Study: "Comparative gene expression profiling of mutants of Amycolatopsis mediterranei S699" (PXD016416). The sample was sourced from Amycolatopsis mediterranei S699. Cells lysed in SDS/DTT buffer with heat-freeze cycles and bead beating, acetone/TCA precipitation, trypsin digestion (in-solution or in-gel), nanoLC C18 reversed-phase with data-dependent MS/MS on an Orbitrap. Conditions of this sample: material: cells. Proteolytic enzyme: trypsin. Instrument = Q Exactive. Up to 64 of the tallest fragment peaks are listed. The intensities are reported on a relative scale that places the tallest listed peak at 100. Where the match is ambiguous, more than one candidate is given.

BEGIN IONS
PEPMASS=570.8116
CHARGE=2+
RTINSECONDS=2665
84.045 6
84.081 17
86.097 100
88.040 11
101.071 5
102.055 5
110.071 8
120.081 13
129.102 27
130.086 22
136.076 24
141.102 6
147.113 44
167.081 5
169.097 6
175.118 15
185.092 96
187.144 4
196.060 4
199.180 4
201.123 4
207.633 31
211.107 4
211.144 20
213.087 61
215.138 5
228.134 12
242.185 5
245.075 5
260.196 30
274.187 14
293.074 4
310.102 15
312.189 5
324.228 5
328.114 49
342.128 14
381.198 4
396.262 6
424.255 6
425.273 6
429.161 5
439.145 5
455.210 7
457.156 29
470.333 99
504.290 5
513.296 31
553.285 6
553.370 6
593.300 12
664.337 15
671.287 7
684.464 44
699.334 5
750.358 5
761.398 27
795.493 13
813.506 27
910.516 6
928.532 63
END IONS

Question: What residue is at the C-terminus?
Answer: That is lysine (K).

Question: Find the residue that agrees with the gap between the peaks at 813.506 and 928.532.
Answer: The difference is 115.026, which corresponds to aspartate (D), residue mass 115.027.

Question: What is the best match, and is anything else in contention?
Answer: DPDELTPLLK
Reliability: almost certain, 99%
Other possibilities: none found

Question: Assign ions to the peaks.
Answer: immonium E-18 = 84.045, immonium K-17 = 84.081, immonium L/I = 86.097, a1 = 88.040, immonium E = 102.055, y1-18 = 129.102, y1-17 = 130.086, y1 = 147.113, a2 = 185.092, internal-LT-28 = 187.144, internal-PL = 211.144, b2 = 213.087, internal-LT = 215.138, y2-18 = 242.185, internal-DE = 245.075, y2 = 260.196, b3-18 = 310.102, internal-LTP = 312.189, internal-PLL = 324.228, b3 = 328.114, internal-PDE = 342.128, internal-LTPL = 425.273, a4 = 429.161, b4-18 = 439.145, internal-PDEL = 455.210, b4 = 457.156, y4 = 470.333, y9-18^2+ = 504.290, y9^2+ = 513.296, y5-18 = 553.370, b6 = 671.287, y6 = 684.464, y7-18 = 795.493, y7 = 813.506, y8-18 = 910.516, y8 = 928.532